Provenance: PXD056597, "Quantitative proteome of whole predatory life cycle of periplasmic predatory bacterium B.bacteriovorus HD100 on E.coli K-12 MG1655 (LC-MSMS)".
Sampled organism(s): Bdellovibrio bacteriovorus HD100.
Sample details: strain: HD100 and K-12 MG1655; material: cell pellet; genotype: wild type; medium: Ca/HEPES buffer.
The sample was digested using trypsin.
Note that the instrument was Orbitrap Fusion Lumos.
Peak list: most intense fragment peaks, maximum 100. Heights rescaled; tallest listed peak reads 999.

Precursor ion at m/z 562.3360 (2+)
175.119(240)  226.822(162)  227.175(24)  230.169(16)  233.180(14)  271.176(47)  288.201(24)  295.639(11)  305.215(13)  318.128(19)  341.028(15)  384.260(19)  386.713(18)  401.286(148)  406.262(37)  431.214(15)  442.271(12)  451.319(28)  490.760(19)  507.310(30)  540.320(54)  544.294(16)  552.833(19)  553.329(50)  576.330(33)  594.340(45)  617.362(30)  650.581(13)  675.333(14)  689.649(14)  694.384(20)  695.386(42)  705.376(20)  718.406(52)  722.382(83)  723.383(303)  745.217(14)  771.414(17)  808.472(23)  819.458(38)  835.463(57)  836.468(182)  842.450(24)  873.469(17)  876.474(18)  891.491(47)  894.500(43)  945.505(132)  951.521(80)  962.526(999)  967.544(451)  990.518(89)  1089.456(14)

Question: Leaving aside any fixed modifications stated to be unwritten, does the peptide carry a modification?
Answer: Affirmative: a TMTpro tag on the N-terminus.

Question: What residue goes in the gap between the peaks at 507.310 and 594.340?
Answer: Peak-to-peak difference 87.030; matches serine (S), residue mass 87.032.

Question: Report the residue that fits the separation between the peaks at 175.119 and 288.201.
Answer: The gap is 113.082, which matches leucine or isoleucine (L/I), residue mass 113.084.

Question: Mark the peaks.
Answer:
* 175.119 = y1
* 288.201 = y2
* 401.286 = y3
* 617.362 = y5
* 718.406 = y6
* 406.262 = b1
* 507.310 = b2
* 594.340 = b3
* 723.383 = b4
* 836.468 = b5
* 271.176 = y2-NH3
* 384.260 = y3-NH3
* 576.330 = b3-H2O
* 705.376 = b4-H2O
* 695.386 = a4
* 808.472 = a5
* 553.329 = p-H2O^2
* 318.128 = internal TSE
* 431.214 = internal TSEL
* 305.215 = tag ion

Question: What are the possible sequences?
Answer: [+304.2071]-TTSELLR
Chance of being right: 0.99
Also possible: nothing close

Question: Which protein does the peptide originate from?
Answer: Phenylalanine--tRNA ligase beta subunit (pheT, Q6MMJ1), residues 501 to 507.

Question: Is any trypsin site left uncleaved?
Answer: Count: 0.

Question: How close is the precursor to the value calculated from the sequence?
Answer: The calculated m/z equals 562.3357; accordingly, the error equals +0.5 ppm.

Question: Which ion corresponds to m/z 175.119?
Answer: The ion observed at m/z 175.119 is y1. It represents the last residue (R), charge 1+.